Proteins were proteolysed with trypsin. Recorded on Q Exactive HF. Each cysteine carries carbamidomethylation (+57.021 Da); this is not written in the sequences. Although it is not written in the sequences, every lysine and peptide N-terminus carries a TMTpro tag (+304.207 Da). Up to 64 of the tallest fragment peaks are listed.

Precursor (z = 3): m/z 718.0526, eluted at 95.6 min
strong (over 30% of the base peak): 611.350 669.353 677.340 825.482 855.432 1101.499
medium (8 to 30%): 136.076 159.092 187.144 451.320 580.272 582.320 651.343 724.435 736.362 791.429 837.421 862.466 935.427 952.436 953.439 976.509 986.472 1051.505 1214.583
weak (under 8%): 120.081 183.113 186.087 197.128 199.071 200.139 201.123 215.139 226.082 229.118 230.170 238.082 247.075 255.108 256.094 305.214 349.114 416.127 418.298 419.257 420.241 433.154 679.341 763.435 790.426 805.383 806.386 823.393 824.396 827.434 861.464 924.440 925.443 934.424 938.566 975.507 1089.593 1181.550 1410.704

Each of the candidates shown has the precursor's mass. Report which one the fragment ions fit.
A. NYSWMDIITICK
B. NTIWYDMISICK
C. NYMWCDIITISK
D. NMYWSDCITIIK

Choice A (NYSWMDIITICK). How many b and y ions does each candidate match? 12 for A, 4 for B, 3 for C and 4 for D.

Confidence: high
Assignments: 451.320 is y1; 611.350 is y2; 724.435 is y3; 825.482 is y4; 938.566 is y5; 419.257 is b1; 582.320 is b2; 669.353 is b3; 855.432 is b4; 986.472 is b5; 1101.499 is b6; 1214.583 is b7; 651.343 is b3-H2O; 837.421 is b4-H2O; 1410.704 is b9-H2O; 827.434 is a4; 187.144 is internal IT-CO; 197.128 is internal IT-H2O; 201.123 is internal DI-CO; 215.139 is internal IT; 229.118 is internal DI; 247.075 is internal MD; 433.154 is internal WMD; 136.076 is imm Y; 159.092 is imm W; 305.214 is cleaved tag